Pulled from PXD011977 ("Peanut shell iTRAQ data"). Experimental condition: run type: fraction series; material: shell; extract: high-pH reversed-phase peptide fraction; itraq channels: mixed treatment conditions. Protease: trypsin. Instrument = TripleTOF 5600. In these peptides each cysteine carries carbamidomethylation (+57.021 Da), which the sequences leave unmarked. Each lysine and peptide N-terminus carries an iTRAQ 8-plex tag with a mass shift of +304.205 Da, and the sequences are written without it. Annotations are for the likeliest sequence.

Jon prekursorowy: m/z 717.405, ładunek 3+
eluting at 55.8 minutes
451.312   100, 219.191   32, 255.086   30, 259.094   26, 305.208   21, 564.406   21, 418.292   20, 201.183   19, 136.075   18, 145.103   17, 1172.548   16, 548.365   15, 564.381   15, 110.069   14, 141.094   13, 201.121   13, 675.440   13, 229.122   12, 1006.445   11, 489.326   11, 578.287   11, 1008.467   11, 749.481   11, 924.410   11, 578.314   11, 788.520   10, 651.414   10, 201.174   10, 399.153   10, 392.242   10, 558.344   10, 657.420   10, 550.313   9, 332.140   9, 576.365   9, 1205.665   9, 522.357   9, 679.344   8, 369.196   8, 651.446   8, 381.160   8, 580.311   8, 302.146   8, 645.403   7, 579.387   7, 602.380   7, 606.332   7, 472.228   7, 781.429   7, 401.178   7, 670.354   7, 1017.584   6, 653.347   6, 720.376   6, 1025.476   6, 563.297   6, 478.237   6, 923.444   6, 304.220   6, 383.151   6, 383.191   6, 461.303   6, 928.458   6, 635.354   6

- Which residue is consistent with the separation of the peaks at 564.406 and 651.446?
  The gap is 87.040, which matches serine (S), residue mass 87.032.

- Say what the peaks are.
  m/z 451.31: y1
m/z 564.41: y2
m/z 651.45: y3
m/z 578.31: y13^3
m/z 418.29: b1
m/z 489.33: b2
m/z 576.37: b3
m/z 675.44: b4
m/z 788.52: b5
m/z 1017.58: b7
m/z 1205.67: b9
m/z 558.34: b3-18
m/z 657.42: b4-18
m/z 548.37: a3

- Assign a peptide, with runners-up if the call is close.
  LASVLNDGMFFSIK, probability 99%